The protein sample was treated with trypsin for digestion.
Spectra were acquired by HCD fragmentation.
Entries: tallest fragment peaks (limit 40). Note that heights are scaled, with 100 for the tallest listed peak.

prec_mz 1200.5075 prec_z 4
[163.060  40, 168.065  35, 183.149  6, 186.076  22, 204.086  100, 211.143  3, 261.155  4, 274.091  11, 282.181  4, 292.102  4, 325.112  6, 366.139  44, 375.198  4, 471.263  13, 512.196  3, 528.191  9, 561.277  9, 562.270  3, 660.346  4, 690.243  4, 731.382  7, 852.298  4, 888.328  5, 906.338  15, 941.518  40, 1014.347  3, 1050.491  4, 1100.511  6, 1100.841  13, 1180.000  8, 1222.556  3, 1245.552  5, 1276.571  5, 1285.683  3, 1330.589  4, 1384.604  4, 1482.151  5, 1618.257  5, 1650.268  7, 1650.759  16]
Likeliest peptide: unidentified
Neutral mass: 4798.001 Da